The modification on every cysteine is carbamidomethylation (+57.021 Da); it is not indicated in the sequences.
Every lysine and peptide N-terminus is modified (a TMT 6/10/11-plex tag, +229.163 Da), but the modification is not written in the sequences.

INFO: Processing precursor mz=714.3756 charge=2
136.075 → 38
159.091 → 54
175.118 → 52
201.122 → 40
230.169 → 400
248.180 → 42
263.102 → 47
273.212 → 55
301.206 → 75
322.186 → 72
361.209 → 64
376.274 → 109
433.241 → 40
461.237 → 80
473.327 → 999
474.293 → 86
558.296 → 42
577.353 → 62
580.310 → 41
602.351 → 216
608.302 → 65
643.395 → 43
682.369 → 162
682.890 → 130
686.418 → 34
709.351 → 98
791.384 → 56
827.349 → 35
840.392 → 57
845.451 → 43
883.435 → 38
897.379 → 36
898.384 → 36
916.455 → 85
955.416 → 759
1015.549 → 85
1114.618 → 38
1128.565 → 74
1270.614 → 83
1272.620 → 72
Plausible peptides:
  ACFTMDPK (99%)
Chemical formula: C57[13C]8H104N12[15N]2O17S2 | Matched intensity: 60% | Cleavages seen: 7 of 7 | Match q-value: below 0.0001 | Organism: Felis catus | Measured neutral mass: 1426.737 Da
Ion assignments:
- 376.274: y1+ +K
- 473.327: y2+ +P
- 301.206: b1+ +A
- 461.237: b2+ +C
- 608.302: b3+ +F
- 709.351: b4+ +T
- 840.392: b5+ +M
- 955.416: b6+ +D
- 273.212: a1+
- 433.241: a2+
- 580.310: a3+
- 230.169: intact tag
Looks chimeric with: MLQPCGPPADKPEEN, 3+, precursor 714.36. Ions: b2+ 474.293, b3+ 602.351, y5+ 845.451, b6+ 916.455, y8+ 1128.565

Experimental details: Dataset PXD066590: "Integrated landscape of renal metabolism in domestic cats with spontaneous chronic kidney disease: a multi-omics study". Organism: Felis catus. Recorded for this sample: material: kidney cortex. Digestion was done with trypsin. Measurements were performed with Orbitrap Fusion Lumos as the instrument.